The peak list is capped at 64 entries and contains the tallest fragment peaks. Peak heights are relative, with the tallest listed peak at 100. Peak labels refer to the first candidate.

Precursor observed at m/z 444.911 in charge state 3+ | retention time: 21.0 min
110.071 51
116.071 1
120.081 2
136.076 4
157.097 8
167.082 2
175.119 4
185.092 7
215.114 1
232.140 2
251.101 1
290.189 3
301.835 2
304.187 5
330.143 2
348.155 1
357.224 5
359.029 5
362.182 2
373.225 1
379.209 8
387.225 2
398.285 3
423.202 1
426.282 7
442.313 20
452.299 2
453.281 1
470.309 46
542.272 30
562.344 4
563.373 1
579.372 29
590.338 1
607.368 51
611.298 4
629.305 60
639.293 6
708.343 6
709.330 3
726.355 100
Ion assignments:
ion	m/z
y1	175.119
y2	232.140
y3	379.209
y4	542.272
y5	629.305
y6	726.355
b3	357.224
b4	470.309
b5	607.368
b5(2+)	304.187
y2-17	215.114
y3-17	362.182
y5-18	611.298
y6-18	708.343
y6-17	709.330
y7-18(2+)	423.202
b2-17(2+)	120.081
b4-18	452.299
b4-17	453.281
b5-17	590.338
b7-18(2+)	387.225
a4	442.313
a5	579.372
internal PS-28	157.097
internal PS-18	167.082
internal PS	185.092
internal SY	251.101
internal PSY-18	330.143
internal PSY	348.155
imm. H	110.071
imm. Y	136.076
Proposed sequence: RVTLHPSYFGR
Conf.: very strong, 99%
Also possible: none found
Modifications: none | Taxon: Sordaria macrospora | Residues whose order the peaks leave open: R1-T3

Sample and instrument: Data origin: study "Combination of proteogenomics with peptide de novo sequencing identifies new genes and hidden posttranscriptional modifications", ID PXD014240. The sample material stems from Sordaria macrospora. Sample conditions: strain: R19027 (wild type); genotype: wild type; genome: PRJNA391581; material: mycelium; time: 7 days; medium: BMM liquid medium; method: trypsin digestion, pH 8. Protease: trypsin.